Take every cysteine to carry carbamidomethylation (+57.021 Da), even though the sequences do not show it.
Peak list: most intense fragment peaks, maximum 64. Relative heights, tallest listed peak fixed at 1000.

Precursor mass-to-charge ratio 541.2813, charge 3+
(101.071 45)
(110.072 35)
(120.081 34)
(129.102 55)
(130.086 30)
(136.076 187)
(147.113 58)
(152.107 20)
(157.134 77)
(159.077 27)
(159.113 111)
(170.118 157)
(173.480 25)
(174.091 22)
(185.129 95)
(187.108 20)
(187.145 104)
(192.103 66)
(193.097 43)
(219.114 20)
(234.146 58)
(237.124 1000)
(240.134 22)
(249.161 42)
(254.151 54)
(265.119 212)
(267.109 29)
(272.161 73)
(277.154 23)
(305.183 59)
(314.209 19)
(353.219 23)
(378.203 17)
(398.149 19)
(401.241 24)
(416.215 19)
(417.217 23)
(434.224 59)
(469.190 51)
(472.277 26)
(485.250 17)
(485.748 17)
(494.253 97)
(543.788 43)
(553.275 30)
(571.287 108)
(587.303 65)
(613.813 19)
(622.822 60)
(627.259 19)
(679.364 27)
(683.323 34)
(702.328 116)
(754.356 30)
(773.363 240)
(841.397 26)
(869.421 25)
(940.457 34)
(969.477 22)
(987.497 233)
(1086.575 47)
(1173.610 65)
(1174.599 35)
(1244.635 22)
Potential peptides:
1. TYLASVK[hydroxyisobutyryl]AMHEASK (confidence 90%)
PTMs: hydroxyisobutyrylation on K7; Chemical formula: C71H116N18O23S; Error: +2.4 ppm; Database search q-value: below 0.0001; Protein's organism: Mus musculus; Precursor neutral mass: 1620.822 Da; Residues the ladder does not order: T1-Y2
Peaks accounted for:
147.113  y1
234.146  y2
305.183  y3
434.224  y4
571.287  y5
702.328  y6
773.363  y7
987.497  y8
494.253  y8++
1086.575  y9
543.788  y9++
1173.610  y10
587.303  y10++
1244.635  y11
622.822  y11++
679.364  y12++
265.119  b2
378.203  b3
129.102  y1-H2O
130.086  y1-NH3
416.215  y4-H2O
553.275  y5-H2O
969.477  y8-H2O
485.250  y8-H2O++
613.813  y11-H2O++
237.124  a2
157.134  int LA-CO
159.077  int AS
159.113  int SV-CO
185.129  int LA
187.108  int SV
249.161  int YL-CO
254.151  int LAS-H2O
267.109  int HE
272.161  int LAS
277.154  int YL
314.209  int VK[hydroxyisobutyryl]
398.149  int MHE
401.241  int SVK[hydroxyisobutyryl]
417.217  int K[hydroxyisobutyryl]AM
469.190  int AMHE
472.277  int ASVK[hydroxyisobutyryl]
110.072  H immonium
136.076  Y immonium
485.748  y8-H2O++ 13C

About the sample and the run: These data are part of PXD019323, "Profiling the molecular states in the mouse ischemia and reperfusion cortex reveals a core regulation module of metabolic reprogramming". This sample is of Mus musculus origin. Digestion enzyme: trypsin. Data were collected with HCD fragmentation on Q Exactive Plus.